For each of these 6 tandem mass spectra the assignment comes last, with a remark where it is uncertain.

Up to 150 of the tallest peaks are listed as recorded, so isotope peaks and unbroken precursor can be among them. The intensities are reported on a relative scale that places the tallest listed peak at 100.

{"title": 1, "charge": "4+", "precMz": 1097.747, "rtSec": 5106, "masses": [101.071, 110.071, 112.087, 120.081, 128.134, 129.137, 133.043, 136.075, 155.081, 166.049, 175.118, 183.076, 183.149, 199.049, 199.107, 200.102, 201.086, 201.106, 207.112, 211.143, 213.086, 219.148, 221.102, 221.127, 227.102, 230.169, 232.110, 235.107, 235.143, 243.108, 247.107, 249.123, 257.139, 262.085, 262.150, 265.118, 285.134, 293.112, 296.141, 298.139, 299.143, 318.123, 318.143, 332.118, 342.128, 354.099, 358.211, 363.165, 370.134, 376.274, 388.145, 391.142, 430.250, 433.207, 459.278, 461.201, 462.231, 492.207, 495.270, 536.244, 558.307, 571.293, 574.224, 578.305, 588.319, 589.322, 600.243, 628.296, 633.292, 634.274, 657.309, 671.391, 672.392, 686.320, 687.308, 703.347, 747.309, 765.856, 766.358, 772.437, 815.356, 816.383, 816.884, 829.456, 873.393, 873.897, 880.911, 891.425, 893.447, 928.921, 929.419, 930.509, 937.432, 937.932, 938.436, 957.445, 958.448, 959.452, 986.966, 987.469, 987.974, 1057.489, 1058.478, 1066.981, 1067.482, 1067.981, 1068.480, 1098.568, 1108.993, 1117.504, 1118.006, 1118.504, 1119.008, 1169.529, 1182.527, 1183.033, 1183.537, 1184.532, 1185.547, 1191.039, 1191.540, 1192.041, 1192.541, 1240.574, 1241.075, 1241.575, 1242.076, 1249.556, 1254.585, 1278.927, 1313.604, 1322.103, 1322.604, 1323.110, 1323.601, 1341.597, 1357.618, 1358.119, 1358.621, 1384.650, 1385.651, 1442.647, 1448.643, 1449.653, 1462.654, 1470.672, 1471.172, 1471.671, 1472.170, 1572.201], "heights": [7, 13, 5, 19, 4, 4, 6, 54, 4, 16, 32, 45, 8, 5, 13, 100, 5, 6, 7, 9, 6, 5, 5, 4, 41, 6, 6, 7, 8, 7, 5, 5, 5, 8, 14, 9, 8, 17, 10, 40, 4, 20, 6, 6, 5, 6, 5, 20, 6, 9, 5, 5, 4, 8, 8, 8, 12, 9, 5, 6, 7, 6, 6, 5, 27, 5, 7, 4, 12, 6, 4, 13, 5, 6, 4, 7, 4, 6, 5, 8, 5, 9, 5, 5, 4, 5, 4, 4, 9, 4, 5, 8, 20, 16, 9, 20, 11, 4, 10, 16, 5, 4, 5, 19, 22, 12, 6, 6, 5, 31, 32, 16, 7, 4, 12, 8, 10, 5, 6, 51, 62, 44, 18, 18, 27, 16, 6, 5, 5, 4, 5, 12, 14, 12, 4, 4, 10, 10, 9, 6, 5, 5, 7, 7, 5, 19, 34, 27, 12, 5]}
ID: AQYEPLFHM[+15.9949]LSDPEAYVFTC[+57.0215]VNQTAEQQELEDEQRR - 90% or AQYEPLFH[+15.9949]MLSDPEAYVFTC[+57.0215]VNQTAEQQELEDEQRR - 5%
Theoretical neutral mass: 4386.9798 Da
Fragment ions for the leading candidate: 101.07 imm(Q), 110.07 imm(H), 112.09 imm(R-NH3), 120.08 imm(F), 128.13 tag reporter, 129.14 tag reporter, 133.04 imm(C(cam)), 136.08 imm(Y), 175.12 y1, 183.08 b2-NH3, 183.15 internal PL-CO, 199.11 internal EP-CO, 200.10 b2, 201.09 internal EA, 201.11 b2 M+1, 207.11 internal AY-CO, 211.14 internal PL, 213.09 internal DP, 221.13 internal FT-CO, 227.10 internal EP, 235.11 internal AY, 243.11 internal NQ, 249.12 internal FT, 257.14 internal FH-CO, 262.09 internal TC[+57.0215], 265.12 internal YE-CO, 285.13 internal FH, 293.11 internal YE, 298.14 internal PEA, 299.14 internal PEA M+1, 342.13 internal DPE, 358.21 internal PLF, 363.17 b3, 459.28 y3, 461.20 internal PEAY, 492.21 b4, 495.27 internal PLFH, 571.29 y4-NH3, 588.32 y4, 589.32 y4 M+1, 657.31 y10-NH3^2+, 686.32 y5-NH3, 703.35 y5, 765.86 y12^2+, 766.36 y12^2+ M+1, 815.36 y6-NH3, 816.38 y13^2+, 816.88 y13^2+ M+1, 873.39 b15^2+, 873.90 b15^2+ M+1, 928.92 y15-NH3^2+, 929.42 y15-NH3^2+ M+1, 937.43 y15^2+, 937.93 y15^2+ M+1, 938.44 y15^2+ M+2, 986.97 y16^2+, 987.47 y16^2+ M+1, 987.97 y16^2+ M+2, 1057.49 y8-NH3, 1058.48 y17-NH3^2+, 1066.98 y17^2+, 1067.48 y17^2+ M+1, 1067.98 y17^2+ M+2, 1068.48 y17^2+ M+3, 1108.99 y18-NH3^2+, 1117.50 y18^2+, 1118.01 y18^2+ M+1, 1118.50 y18^2+ M+2, 1119.01 y18^2+ M+3, 1182.53 y19-NH3^2+, 1183.03 y19-NH3^2+ M+1, 1183.54 y19-NH3^2+ M+2, 1185.55 y9-NH3, 1191.04 y19^2+, 1191.54 y19^2+ M+1, 1192.04 y19^2+ M+2, 1192.54 y19^2+ M+3, 1240.57 y20^2+, 1241.08 y20^2+ M+1, 1241.58 y20^2+ M+2, 1242.08 y20^2+ M+3, 1249.56 b21-NH3^2+, 1313.60 y10-NH3, 1322.10 y21^2+, 1322.60 y21^2+ M+1, 1323.11 y21^2+ M+2, 1323.60 y21^2+ M+3, 1357.62 y22^2+, 1358.12 y22^2+ M+1, 1358.62 y22^2+ M+2, 1384.65 b12-CH4SO, 1385.65 b12-CH4SO M+1, 1442.65 y11-NH3, 1448.64 b12, 1449.65 b12 M+1, 1470.67 y24^2+, 1471.17 y24^2+ M+1, 1471.67 y24^2+ M+2, 1472.17 y24^2+ M+3

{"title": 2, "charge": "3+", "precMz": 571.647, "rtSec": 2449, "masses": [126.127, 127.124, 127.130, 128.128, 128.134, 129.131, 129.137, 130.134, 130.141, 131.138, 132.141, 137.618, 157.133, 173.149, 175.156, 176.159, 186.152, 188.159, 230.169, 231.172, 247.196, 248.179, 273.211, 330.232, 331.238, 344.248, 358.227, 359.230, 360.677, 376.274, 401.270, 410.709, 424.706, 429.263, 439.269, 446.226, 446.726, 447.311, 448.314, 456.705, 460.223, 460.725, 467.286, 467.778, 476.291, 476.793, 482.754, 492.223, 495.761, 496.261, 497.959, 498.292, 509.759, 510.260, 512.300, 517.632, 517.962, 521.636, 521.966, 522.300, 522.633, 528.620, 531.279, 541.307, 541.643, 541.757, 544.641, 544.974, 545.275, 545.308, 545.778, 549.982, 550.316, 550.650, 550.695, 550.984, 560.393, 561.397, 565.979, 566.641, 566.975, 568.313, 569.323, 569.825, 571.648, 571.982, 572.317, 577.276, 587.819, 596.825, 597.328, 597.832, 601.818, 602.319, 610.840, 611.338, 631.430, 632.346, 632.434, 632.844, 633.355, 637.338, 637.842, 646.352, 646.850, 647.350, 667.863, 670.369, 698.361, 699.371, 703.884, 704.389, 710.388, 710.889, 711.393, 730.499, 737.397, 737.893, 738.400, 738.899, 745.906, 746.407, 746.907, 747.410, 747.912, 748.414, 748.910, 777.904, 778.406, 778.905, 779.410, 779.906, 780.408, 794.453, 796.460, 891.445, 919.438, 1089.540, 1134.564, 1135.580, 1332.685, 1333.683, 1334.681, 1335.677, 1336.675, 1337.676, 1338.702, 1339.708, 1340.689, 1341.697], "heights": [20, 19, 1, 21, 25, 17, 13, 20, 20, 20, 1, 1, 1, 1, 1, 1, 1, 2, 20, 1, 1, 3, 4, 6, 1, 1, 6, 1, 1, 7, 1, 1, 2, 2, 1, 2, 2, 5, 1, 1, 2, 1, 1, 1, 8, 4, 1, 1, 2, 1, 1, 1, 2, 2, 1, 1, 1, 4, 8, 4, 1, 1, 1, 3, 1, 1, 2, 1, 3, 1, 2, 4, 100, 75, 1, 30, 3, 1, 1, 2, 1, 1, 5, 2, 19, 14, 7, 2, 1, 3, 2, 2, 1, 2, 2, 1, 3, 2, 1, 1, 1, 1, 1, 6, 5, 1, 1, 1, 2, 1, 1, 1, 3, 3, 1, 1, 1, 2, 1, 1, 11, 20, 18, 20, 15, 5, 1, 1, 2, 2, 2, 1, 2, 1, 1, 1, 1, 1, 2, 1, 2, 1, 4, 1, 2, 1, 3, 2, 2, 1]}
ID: [+229.1629]-QAM[+15.9949]GEQAVALAK[+229.1629] with a sodium ion in place of a proton (+21.982 Da); the site is not settled - 40%
Fragment ions: 126.13 tag reporter, 127.12 tag reporter, 127.13 tag reporter, 128.13 tag reporter, 128.13 tag reporter, 129.13 tag reporter, 129.14 tag reporter, 130.13 tag reporter, 130.14 tag reporter, 131.14 tag reporter, 132.14 tag reporter M+1, 230.17 tag ion, 231.17 tag ion M+1, 330.23 a1, 331.24 a1 M+1, 358.23 b1, 359.23 b1 M+1, 376.27 y1, 401.27 y6^2+, 429.26 b2, 447.31 y2, 448.31 y2 M+1, 512.30 b3-CH4SO, 550.32 p-CH4SO^3+, 550.65 p-CH4SO^3+ M+1, 550.98 p-CH4SO^3+ M+2, 560.39 y3, 561.40 y3 M+1, 569.32 y9^2+, 569.83 y9^2+ M+1, 571.65 p^3+, 571.98 p^3+ M+1, 572.32 p^3+ M+2, 631.43 y4, 632.43 y4 M+1, 730.50 y5, 919.44 b7-CH4SO, 1089.54 b9-CH4SO

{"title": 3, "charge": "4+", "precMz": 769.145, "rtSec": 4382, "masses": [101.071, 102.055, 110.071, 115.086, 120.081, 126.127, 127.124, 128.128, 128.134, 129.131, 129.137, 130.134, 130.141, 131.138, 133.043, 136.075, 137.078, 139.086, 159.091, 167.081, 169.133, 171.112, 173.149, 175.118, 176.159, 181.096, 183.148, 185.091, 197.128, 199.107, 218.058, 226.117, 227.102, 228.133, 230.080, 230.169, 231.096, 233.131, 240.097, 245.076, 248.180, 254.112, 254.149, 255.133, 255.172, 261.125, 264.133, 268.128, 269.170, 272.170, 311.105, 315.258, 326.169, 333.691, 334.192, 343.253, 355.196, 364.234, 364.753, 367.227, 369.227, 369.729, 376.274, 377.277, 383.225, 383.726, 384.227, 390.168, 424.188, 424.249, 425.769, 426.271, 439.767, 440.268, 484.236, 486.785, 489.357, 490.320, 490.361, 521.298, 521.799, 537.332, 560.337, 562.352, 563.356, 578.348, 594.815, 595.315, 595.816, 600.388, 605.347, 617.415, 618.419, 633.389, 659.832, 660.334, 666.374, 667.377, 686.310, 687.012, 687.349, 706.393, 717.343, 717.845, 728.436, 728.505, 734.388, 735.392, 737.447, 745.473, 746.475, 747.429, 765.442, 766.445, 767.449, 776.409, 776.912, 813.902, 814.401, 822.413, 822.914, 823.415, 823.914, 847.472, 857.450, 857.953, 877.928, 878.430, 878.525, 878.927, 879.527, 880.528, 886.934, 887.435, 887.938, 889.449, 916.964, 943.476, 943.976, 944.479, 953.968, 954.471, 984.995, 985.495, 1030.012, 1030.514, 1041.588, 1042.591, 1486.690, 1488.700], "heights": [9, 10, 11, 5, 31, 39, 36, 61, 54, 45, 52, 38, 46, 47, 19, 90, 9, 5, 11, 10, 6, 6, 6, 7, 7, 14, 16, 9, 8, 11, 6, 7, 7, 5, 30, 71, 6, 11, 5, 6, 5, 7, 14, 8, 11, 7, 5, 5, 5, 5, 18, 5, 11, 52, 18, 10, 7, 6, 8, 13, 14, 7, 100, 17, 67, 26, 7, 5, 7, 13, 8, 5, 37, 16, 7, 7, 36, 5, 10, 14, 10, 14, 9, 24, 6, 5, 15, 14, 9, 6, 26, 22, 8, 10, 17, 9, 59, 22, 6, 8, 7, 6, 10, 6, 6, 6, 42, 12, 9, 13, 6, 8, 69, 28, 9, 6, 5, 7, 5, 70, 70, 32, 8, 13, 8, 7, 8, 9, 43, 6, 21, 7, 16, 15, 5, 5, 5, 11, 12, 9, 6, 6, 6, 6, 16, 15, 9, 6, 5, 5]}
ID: [+229.1629]-HGLEVIYM[+15.9949]IEPIDEYC[+57.0215]VQQLK[+229.1629] plus a sodium ion in place of a proton (+21.982 Da), site not determined - 90%
Protein match: Heat shock protein HSP 90-alpha (Hsp90aa1, P07901)
Residues: 515-535
Protein's organism: Mus musculus
Fragment ions: 101.07 imm(Q), 102.06 imm(E), 110.07 imm(H), 126.13 tag reporter, 127.12 tag reporter, 128.13 tag reporter, 128.13 tag reporter, 129.13 tag reporter, 129.14 tag reporter, 130.13 tag reporter, 130.14 tag reporter, 131.14 tag reporter, 133.04 imm(C(cam)), 136.08 imm(Y), 137.08 imm(Y) M+1, 171.11 internal GL, 199.11 internal EP-CO, 227.10 internal EP, 228.13 internal VQ, 230.17 tag ion, 233.13 internal M[+15.9949]I-CO, 261.13 internal M[+15.9949]I, 269.17 b3^2+, 311.11 internal YM[+15.9949], 333.69 b4^2+, 334.19 b4^2+ M+1, 367.23 b1, 376.27 y1, 377.28 y1 M+1, 383.23 b5^2+, 383.73 b5^2+ M+1, 384.23 b5^2+ M+2, 390.17 internal M[+15.9949]IE, 424.19 internal IYM[+15.9949], 424.25 b2, 439.77 b6^2+, 440.27 b6^2+ M+1, 489.36 y2, 490.36 y2 M+1, 521.30 b7^2+, 521.80 b7^2+ M+1, 537.33 b3, 594.82 b8^2+, 595.32 b8^2+ M+1, 595.82 b8^2+ M+2, 600.39 y3-NH3, 617.42 y3, 618.42 y3 M+1, 666.37 b4, 667.38 b4 M+1, 717.34 y9^2+, 717.85 y9^2+ M+1, 737.45 a5, 745.47 y4, 746.48 y4 M+1, 747.43 b5-H2O, 765.44 b5, 766.45 b5 M+1, 767.45 b5 M+2, 813.90 y11-NH3^2+, 814.40 y11-NH3^2+ M+1, 822.41 y11^2+, 822.91 y11^2+ M+1, 823.42 y11^2+ M+2, 823.91 y11^2+ M+3, 877.93 y12-H2O^2+, 878.43 y12-H2O^2+ M+1, 878.53 b6, 878.93 y12-H2O^2+ M+2, 879.53 b6 M+1, 880.53 b6 M+2, 886.93 y12^2+, 887.44 y12^2+ M+1, 887.94 y12^2+ M+2, 889.45 b13^2+, 943.48 y13^2+, 943.98 y13^2+ M+1, 944.48 y13^2+ M+2, 953.97 b14^2+, 954.47 b14^2+ M+1, 1041.59 b7, 1042.59 b7 M+1

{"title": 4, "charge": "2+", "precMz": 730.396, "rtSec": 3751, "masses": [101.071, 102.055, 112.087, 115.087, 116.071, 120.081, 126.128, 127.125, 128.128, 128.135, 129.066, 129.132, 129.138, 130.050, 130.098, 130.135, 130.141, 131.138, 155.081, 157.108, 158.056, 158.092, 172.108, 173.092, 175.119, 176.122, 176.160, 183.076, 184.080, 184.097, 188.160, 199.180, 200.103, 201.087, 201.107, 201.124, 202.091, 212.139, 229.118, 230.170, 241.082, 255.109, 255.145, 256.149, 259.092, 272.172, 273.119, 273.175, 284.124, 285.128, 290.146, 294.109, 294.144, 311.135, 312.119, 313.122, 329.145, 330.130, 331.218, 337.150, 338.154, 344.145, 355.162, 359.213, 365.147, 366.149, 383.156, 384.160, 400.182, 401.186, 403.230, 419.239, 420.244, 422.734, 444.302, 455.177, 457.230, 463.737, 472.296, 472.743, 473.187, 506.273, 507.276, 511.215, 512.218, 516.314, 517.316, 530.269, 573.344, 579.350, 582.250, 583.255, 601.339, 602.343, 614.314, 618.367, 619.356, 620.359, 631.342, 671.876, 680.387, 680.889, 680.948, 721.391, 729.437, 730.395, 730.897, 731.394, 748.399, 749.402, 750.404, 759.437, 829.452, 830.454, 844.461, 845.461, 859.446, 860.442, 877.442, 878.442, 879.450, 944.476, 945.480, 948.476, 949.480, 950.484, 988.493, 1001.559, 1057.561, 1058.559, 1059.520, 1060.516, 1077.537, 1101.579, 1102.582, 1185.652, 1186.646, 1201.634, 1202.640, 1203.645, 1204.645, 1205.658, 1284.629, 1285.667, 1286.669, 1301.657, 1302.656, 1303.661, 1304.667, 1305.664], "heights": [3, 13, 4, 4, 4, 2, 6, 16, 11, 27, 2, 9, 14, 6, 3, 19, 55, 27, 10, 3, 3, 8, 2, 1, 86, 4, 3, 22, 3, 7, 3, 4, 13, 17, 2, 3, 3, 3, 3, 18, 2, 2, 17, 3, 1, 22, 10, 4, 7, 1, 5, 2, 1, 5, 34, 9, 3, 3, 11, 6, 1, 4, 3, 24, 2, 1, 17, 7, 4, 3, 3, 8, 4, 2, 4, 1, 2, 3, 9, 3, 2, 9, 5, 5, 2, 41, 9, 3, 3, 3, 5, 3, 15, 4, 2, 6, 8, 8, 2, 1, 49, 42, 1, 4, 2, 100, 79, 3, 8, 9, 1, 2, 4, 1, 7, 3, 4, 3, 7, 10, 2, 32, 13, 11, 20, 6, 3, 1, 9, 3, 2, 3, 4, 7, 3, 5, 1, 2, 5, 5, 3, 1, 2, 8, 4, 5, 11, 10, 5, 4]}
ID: [+229.1629]-ELEK[+100.0160]DLIDR - 90%
Theoretical neutral mass: 1458.7769 Da
Fragment ions: 102.06 imm(E), 112.09 imm(R-NH3), 126.13 tag reporter, 127.13 tag reporter, 128.13 tag reporter, 128.14 tag reporter, 129.13 tag reporter, 129.14 tag reporter, 130.14 tag reporter, 130.14 tag reporter, 131.14 tag reporter, 157.11 y1-H2O, 158.09 y1-NH3, 175.12 y1, 176.12 y1 M+1, 230.17 tag ion, 273.12 y2-NH3, 290.15 y2, 331.22 a1, 359.21 b1, 403.23 y3, 444.30 a2, 455.18 internal EK[+100.0160]D-H2O, 457.23 internal K[+100.0160]DL, 463.74 b5-H2O^2+, 472.30 b2, 472.74 b5^2+, 473.19 internal EK[+100.0160]D, 516.31 y4, 517.32 y4 M+1, 573.34 a3, 601.34 b3, 602.34 b3 M+1, 614.31 y5-NH3, 631.34 y5, 721.39 p-H2O^2+, 730.40 p^2+, 730.90 p^2+ M+1, 731.39 p^2+ M+2, 829.45 b4, 830.45 b4 M+1, 859.45 y6, 860.44 y6 M+1, 944.48 b5, 945.48 b5 M+1, 988.49 y7, 1057.56 b6, 1058.56 b6 M+1, 1101.58 y8, 1102.58 y8 M+1, 1285.67 b8, 1286.67 b8 M+1

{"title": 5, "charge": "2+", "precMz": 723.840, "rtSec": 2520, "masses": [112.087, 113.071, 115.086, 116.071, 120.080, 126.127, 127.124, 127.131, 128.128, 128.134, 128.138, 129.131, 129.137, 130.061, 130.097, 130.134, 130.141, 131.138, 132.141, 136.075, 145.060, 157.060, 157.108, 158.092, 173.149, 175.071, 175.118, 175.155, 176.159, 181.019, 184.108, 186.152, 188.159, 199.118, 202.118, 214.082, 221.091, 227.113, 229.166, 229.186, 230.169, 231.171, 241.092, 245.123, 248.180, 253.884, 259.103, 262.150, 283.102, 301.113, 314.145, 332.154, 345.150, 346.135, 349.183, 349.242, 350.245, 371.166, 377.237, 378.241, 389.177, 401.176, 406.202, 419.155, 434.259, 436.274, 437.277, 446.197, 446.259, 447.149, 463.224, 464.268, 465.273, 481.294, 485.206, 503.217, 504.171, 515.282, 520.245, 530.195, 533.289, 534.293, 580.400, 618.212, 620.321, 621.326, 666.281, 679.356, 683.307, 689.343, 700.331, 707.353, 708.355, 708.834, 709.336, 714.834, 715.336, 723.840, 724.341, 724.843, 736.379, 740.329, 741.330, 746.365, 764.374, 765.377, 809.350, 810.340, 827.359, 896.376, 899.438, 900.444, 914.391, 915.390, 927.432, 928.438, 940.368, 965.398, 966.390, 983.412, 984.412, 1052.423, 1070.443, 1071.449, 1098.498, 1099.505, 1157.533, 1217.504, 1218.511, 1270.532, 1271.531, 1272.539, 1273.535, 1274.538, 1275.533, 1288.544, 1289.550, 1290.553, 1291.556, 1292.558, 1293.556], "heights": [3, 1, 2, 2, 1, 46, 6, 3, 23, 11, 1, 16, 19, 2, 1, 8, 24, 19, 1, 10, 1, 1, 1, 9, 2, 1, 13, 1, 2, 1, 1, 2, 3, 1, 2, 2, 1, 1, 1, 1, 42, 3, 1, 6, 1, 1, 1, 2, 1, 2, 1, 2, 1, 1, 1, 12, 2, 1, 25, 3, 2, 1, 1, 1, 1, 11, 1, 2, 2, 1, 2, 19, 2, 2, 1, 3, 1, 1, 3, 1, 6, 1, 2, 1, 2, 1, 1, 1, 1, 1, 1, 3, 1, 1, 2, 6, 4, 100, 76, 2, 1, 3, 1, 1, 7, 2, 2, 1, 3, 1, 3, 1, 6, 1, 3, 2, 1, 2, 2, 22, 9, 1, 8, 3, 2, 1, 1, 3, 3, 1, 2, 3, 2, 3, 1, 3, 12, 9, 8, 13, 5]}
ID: [+229.1629]-FSS[-18.0106]SSGYGGGSSR - 90%
Theoretical neutral mass: 1445.6738 Da
Protein match: Keratin, type I cytoskeletal 9 (KRT9, P35527)
Residues: 47-59
Protein's organism: Homo sapiens
Fragment ions: 112.09 imm(R-NH3), 120.08 imm(F), 126.13 tag reporter, 127.12 tag reporter, 127.13 tag reporter, 128.13 tag reporter, 128.13 tag reporter, 128.14 tag reporter, 129.13 tag reporter, 129.14 tag reporter, 130.13 tag reporter, 130.14 tag reporter, 131.14 tag reporter, 132.14 tag reporter M+1, 136.08 imm(Y), 145.06 internal SG, 157.06 internal SS[-18.0106], 157.11 y1-H2O, 158.09 y1-NH3, 175.07 internal SS, 175.12 y1, 221.09 internal GY, 230.17 tag ion, 231.17 tag ion M+1, 245.12 y2-NH3, 259.10 internal GGGS, 262.15 y2, 301.11 internal S[-18.0106]SSG, 332.15 y3-NH3, 349.18 y3, 349.24 a1, 350.25 a1 M+1, 377.24 b1, 378.24 b1 M+1, 389.18 y4-NH3, 406.20 y4, 436.27 a2, 437.28 a2 M+1, 446.20 y5-NH3, 446.26 b2-H2O, 463.22 y5, 464.27 b2, 465.27 b2 M+1, 503.22 y6-NH3, 515.28 b3-H2O, 520.25 y6, 533.29 b3, 534.29 b3 M+1, 620.32 b4, 621.33 b4 M+1, 666.28 y7-NH3, 679.36 a5, 683.31 y7, 689.34 b5-H2O, 707.35 b5, 708.36 b5 M+1, 714.83 p-H2O^2+, 715.34 p-H2O^2+ M+1, 723.84 p^2+, 724.34 p^2+ M+1, 724.84 p^2+ M+2, 736.38 a6, 740.33 y8, 741.33 y8 M+1, 746.37 b6-H2O, 764.37 b6, 765.38 b6 M+1, 809.35 y9-H2O, 810.34 y9-NH3, 827.36 y9, 896.38 y10-H2O, 899.44 a7, 900.44 a7 M+1, 914.39 y10, 915.39 y10 M+1, 927.43 b7, 928.44 b7 M+1, 965.40 y11-H2O, 983.41 y11, 984.41 y11 M+1, 1070.44 y12, 1071.45 y12 M+1, 1098.50 b10, 1099.51 b10 M+1

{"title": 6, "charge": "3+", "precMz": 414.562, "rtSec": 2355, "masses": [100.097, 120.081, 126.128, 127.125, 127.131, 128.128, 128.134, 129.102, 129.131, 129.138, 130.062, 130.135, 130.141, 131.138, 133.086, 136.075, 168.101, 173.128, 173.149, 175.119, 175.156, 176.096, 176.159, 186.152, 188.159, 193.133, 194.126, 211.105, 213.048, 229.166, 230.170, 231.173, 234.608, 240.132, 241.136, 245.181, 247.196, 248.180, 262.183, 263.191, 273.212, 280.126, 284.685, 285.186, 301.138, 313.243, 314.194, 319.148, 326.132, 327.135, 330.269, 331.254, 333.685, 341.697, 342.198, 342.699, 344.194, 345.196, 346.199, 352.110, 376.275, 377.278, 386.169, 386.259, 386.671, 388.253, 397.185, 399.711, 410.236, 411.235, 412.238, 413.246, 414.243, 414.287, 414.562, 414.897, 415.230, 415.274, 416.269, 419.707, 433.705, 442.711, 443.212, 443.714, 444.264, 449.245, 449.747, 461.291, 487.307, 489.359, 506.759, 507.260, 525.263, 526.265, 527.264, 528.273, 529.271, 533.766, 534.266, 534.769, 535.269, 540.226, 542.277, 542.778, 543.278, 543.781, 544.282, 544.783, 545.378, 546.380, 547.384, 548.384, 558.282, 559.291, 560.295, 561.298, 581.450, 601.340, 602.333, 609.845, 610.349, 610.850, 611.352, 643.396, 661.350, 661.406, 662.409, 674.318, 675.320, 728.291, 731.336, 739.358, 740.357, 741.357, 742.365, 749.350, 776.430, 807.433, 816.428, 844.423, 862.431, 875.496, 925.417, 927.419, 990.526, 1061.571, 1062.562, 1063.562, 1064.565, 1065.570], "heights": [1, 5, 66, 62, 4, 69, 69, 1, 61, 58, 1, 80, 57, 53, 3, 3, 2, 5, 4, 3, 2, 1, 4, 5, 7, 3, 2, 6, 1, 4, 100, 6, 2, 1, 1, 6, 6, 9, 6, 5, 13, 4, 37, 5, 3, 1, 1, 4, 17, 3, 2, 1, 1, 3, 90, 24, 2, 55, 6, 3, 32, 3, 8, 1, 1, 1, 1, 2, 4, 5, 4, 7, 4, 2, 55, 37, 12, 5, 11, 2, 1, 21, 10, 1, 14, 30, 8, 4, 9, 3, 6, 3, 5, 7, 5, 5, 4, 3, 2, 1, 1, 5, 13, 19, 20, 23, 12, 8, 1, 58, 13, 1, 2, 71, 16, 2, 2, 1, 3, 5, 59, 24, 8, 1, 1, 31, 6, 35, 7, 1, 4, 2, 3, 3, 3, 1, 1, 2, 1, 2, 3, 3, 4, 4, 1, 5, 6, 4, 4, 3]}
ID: [+229.1629]-DVDDGLK[+229.1629], carrying a sodium ion in place of a proton (+21.982 Da) at an undetermined site - 90%
Protein match: Acetyl-CoA carboxylase 1 (Acaca, Q5SWU9)
Residues: 292-298
Protein's organism: Mus musculus
Fragment ions: 126.13 tag reporter, 127.13 tag reporter, 127.13 tag reporter, 128.13 tag reporter, 128.13 tag reporter, 129.13 tag reporter, 129.14 tag reporter, 130.14 tag reporter, 130.14 tag reporter, 131.14 tag reporter, 230.17 tag ion, 231.17 tag ion M+1, 245.18 y2^2+, 333.69 y4-NH3^2+, 342.20 y4^2+, 342.70 y4^2+ M+1, 345.20 b1, 346.20 b1 M+1, 352.11 internal VDD[+21.9819], 376.28 y1, 377.28 y1 M+1, 399.71 y5^2+, 414.56 p^3+, 414.90 p^3+ M+1, 415.23 p^3+ M+2, 416.27 a2, 444.26 b2, 449.25 y6^2+, 449.75 y6^2+ M+1, 489.36 y2, 546.38 y3, 547.38 y3 M+1, 548.38 y3 M+2, 559.29 b3, 560.30 b3 M+1, 561.30 b3 M+2

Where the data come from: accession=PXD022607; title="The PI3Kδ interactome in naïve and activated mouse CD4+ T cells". Species of origin: Mus musculus. Conditions of this sample: material: CD4+ T cell blasts; extract: streptavidin affinity purification; mixed: p110δ-AviTag vs control pull-down, unstimulated vs TCR-stimulated. The enzyme used for digestion was trypsin. Data were collected with HCD fragmentation on Q Exactive Plus.